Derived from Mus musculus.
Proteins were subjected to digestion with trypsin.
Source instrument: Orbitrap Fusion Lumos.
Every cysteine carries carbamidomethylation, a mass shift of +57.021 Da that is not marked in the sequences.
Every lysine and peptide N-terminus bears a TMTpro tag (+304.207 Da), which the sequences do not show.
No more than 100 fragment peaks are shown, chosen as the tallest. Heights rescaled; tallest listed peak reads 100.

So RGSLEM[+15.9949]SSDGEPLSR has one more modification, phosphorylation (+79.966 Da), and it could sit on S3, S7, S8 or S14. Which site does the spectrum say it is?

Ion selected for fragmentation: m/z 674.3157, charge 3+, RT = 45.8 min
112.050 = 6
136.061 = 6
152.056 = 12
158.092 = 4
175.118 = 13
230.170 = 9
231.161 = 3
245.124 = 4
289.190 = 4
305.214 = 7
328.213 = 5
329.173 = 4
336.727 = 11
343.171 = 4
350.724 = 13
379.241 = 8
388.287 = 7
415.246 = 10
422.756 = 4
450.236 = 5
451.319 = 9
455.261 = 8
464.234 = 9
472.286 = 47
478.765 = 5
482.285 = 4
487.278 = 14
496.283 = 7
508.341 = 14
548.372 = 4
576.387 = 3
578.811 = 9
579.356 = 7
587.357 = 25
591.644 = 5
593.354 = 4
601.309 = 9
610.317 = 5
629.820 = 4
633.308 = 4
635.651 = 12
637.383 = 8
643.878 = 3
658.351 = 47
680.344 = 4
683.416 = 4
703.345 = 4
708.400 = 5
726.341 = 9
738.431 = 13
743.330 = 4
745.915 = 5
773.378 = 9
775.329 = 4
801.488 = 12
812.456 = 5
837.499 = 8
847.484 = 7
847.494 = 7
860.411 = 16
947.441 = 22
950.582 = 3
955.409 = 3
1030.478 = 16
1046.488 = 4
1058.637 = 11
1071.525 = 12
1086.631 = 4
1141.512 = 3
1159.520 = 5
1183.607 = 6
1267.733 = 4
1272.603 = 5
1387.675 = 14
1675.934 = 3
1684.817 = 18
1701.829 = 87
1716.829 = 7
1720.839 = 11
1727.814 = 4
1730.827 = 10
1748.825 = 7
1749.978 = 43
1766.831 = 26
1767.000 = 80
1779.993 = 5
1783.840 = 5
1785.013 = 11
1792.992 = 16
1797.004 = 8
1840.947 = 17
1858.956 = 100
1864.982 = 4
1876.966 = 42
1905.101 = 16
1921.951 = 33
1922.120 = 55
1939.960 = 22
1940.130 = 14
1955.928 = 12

Placement on S3 fits b3^2 at 343.171, b5^2 at 464.234 and y9 at 947.441; placement on S7 does not. On the basis of b5^2 at 464.234, y8 at 860.411 and y9 at 947.441, the site that fits is S3, not S8. Evidence: y4 at 472.286, y6 at 658.351 and y9 at 947.441. Fits S3. Does not fit S14. S3 bears the modification, and the peptide is RGS[+79.9663]LEM[+15.9949]SSDGEPLSR.

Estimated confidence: 99%
Fragment ions: y1 at 175.118; y4 at 472.286; y6 at 658.351; y7 at 773.378; y8 at 860.411; y9 at 947.441; b1^2 at 231.161; b3^2 at 343.171; b5^2 at 464.234; b11^2 at 775.329; y1-NH3 at 158.092; y2-NH3 at 245.124; y4-NH3 at 455.261; y10-CH4SO at 1030.478; y11-CH4SO at 1159.520; y12-CH4SO at 1272.603; b3-H3PO4 at 587.357; b4-H3PO4^2 at 350.724; b5-H3PO4^2 at 415.246; b9-H3PO4^2 at 633.308; b11-H3PO4^2 at 726.341; tag ion at 305.214